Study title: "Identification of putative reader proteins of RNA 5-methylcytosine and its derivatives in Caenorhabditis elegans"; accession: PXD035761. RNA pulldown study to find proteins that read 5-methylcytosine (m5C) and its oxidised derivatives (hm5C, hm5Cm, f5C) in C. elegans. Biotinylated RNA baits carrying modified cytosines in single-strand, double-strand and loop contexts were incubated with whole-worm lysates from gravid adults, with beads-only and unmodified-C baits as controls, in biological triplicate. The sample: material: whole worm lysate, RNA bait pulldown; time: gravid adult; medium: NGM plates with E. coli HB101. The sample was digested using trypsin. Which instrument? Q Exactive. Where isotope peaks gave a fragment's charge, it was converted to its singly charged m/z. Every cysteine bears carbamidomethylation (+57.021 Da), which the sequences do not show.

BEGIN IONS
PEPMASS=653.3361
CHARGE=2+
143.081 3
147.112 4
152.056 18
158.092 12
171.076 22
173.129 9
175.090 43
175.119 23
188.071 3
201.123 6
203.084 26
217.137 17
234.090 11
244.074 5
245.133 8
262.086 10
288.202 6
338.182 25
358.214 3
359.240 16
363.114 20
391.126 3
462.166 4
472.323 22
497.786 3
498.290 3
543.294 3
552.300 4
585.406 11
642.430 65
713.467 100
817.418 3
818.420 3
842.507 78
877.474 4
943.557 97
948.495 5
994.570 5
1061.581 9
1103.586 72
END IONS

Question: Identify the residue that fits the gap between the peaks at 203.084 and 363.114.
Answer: It works out to 160.030, which fits cysteine (C) with carbamidomethylation (residue mass 160.031).

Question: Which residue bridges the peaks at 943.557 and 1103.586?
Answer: Subtraction gives 160.029, which matches the residue mass of cysteine (C) with carbamidomethylation (160.031).

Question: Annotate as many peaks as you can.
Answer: 175.119 -> y1; 288.202 -> y2; 359.240 -> y3; 472.323 -> y4; 585.406 -> y5; 642.430 -> y6; 713.467 -> y7; 842.507 -> y8; 943.557 -> y9; 1103.586 -> y10; 552.300 -> y10++; 203.084 -> b2; 363.114 -> b3; 158.092 -> y1-NH3; 543.294 -> y10-H2O++; 175.090 -> a2; 234.090 -> int. CT-CO; 244.074 -> int. CT-H2O; 262.086 -> int. CT; 391.126 -> int. CTE; 462.166 -> int. CTEA

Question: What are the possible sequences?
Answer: AMCTEAGLLALR
Estimated confidence: 99%
Next best: none in contention

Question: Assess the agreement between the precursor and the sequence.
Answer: The computed m/z is 653.3363; the error is therefore -0.3 ppm.

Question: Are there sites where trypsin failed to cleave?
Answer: Missed sites: 0.

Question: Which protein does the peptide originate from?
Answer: Probable 26S proteasome regulatory subunit 4 (rpt-2, O16368), residues 400 to 411.

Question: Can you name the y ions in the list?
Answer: y1, y2, y3, y4, y5, y6, y7, y8, y9 and y10.